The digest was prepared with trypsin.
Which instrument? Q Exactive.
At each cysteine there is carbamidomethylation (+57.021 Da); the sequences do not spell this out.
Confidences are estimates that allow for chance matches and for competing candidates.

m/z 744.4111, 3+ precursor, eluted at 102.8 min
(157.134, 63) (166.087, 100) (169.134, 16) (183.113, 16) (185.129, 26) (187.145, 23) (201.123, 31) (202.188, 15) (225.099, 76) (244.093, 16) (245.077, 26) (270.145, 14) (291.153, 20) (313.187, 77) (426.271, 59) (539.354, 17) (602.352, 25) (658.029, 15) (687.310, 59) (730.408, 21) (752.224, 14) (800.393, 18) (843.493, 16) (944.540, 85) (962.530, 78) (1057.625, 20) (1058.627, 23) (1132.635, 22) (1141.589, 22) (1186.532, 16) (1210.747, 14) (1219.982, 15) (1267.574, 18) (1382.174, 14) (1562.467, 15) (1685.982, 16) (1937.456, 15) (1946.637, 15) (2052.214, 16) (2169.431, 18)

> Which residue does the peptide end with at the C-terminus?
The residue is lysine (K).

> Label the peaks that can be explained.
602.35,y5
730.41,y6
843.49,y7
944.54,y8
1057.63,y9
185.13,b2
313.19,b3
426.27,b4
539.35,b5
157.13,a2
1058.63,y9 iso1

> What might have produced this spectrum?
AIQLLYEDEVITLQDQVLK (99%)

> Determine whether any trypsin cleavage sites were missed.
None were missed.

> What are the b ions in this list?
b2, b3, b4 and b5.